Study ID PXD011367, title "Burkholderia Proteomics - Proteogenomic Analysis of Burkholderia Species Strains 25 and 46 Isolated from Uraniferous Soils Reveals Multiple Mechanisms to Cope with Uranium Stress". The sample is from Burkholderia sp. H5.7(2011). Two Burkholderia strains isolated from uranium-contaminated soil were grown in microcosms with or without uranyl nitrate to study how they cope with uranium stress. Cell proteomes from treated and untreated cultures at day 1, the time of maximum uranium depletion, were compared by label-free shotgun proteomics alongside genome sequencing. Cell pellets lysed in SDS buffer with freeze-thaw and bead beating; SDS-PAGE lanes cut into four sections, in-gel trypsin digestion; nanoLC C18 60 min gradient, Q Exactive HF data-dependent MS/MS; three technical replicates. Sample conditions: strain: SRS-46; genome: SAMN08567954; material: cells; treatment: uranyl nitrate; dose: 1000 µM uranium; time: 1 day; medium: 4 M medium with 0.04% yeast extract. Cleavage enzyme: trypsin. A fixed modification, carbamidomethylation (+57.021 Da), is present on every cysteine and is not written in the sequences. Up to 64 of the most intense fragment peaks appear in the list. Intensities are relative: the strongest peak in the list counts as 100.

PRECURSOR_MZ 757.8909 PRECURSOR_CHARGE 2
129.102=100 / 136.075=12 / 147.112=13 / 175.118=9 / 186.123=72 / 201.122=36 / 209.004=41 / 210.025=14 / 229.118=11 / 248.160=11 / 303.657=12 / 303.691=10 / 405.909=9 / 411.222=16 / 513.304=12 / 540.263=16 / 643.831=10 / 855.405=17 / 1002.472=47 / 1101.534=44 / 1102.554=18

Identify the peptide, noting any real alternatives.
DLGKVFDTVEYTK
Estimated confidence: high

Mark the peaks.
m/z 129.10: y1-18
m/z 136.08: Imm-Y
m/z 147.11: y1
m/z 186.12: int(GK)
m/z 201.12: a2
m/z 229.12: b2
m/z 248.16: y2
m/z 411.22: y3
m/z 513.30: b5
m/z 540.26: y4
m/z 643.83: y11^2+
m/z 855.41: y7
m/z 1002.47: y8
m/z 1101.53: y9